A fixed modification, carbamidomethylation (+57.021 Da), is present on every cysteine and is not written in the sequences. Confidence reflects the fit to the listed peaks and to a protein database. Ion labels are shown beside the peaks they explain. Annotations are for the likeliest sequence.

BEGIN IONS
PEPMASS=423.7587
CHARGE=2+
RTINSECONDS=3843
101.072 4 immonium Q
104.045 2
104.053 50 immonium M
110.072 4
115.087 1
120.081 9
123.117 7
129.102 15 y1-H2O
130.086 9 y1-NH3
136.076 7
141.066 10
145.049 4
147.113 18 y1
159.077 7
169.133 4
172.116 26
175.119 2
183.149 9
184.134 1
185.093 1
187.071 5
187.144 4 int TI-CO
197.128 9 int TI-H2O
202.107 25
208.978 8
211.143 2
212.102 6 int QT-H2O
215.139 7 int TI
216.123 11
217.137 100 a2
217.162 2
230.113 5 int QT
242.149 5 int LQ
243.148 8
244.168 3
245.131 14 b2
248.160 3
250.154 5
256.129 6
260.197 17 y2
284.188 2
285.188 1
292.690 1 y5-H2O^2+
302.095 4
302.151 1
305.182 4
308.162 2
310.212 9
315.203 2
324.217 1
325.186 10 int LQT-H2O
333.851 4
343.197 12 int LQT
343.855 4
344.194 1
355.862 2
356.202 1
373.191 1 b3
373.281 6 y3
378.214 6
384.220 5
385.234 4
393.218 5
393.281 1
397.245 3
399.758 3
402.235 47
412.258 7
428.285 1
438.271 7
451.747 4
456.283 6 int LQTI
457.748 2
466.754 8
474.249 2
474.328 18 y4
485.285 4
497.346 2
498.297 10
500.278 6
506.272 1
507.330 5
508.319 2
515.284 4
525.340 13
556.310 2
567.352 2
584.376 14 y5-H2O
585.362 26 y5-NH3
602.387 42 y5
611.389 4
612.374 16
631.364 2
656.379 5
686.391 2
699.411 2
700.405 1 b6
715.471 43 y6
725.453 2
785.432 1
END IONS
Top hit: MLQTILK
Confidence: very strong, 99%
Close rivals: none
Elemental formula: C38H71N9O10S | Calculated monoisotopic mass: 845.5045 Da | Precursor error: -1.9 ppm | Intensity explained: 53% | Backbone bonds with an ion: 6 of 6 | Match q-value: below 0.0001 | Taxon: Liquorilactobacillus hordei | Precursor neutral mass: 845.503 Da | Residues the ladder does not order: none
Another precursor seems to contribute: KSPVIMPIPGTK (3+, m/z 423.25): 248.160 (y2), 305.182 (y3), 402.235 (y4), 412.258 (b4), 525.340 (b5), 612.374 (y6), 656.379 (b6)

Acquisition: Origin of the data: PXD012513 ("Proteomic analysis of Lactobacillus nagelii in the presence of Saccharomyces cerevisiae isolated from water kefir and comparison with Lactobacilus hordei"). Sample conditions: organism: Liquorilactobacillus hordei; strain: TMW 1.1822; material: whole culture cells; treatment: none (single culture); time: 10 hour; medium: water kefir medium. The peptides come from proteins digested with trypsin. Instrument: Q Exactive HF, HCD.